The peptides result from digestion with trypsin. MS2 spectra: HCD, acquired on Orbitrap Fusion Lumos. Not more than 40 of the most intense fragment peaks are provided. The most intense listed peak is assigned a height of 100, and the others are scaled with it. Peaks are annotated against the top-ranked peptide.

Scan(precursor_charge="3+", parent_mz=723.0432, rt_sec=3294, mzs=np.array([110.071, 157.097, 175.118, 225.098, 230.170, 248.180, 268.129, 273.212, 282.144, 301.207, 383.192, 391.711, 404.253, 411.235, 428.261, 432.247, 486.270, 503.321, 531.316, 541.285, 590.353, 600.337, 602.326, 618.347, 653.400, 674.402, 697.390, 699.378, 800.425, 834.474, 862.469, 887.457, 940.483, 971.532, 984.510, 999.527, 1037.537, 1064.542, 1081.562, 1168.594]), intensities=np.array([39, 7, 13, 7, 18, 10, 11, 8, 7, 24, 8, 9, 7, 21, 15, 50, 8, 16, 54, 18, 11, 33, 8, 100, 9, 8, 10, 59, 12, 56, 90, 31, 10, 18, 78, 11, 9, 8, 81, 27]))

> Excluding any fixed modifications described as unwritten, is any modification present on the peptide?
Yes. Mods: a TMT 6/10/11-plex tag on the N-terminus.

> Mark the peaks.
175.118	y1
428.261	y4
602.326	y6
699.378	y7
800.425	y8
887.457	y9
984.510	y10
1081.562	y11
541.285	y11^2+
1168.594	y12
301.207	b1
432.247	b2
531.316	b3
618.347	b4
862.469	b6
999.527	b7
411.235	y4-NH3
391.711	y8-H2O^2+
1064.542	y11-NH3
600.337	b4-H2O
697.390	b5-H2O
273.212	a1
404.253	a2
503.321	a3
590.353	a4
834.474	a6
971.532	a7
157.097	internal GV
225.098	internal HS
282.144	internal SPP
383.192	internal PPST
110.071	immonium H
230.170	cleaved tag

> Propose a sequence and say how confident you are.
1. [TMT6plex]-AMVSPFHSPPSTPSSPGVR: 99%

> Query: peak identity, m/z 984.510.
m/z 984.510: y10, the last 10 residues (PSTPSSPGVR), charge 1+.

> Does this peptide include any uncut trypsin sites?
None present.

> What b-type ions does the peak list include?
b1, b2, b3, b4, b6 and b7.